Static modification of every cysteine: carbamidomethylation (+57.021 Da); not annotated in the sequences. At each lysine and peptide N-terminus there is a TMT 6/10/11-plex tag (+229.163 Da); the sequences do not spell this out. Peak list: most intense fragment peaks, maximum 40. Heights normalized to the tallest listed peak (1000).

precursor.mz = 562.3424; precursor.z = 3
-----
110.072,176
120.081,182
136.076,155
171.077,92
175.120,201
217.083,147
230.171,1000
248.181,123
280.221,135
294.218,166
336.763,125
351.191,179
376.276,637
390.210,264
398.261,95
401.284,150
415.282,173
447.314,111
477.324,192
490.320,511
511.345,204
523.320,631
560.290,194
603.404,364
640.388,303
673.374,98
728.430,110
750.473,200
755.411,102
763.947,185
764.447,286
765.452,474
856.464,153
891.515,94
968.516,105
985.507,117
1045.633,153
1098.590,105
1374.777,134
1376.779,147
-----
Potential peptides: {"KIETN[Deamidated]YTK": "secure"}
Mods: deamidation on N5; Molecular formula: C68[13C]12H132N13[15N]3O22; Precursor mass error: +2.3 ppm; Explained intensity: 43%; Bond coverage: 7 of 7; Species: Mus musculus
What each peak is: 136.076 is imm(Y), 230.171 is whole tag, 294.218 is b1++, 376.276 is y1+, 415.282 is b3++, 477.324 is y2+, 523.320 is b5++, 640.388 is y3+, 755.411 is y4+, 856.464 is y5+, 985.507 is y6+, 1045.633 is b5+, 1098.590 is y7+

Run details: Taxon: Mus musculus. Conditions of this sample: strain: C57BL/6J; material: pancreatic islets.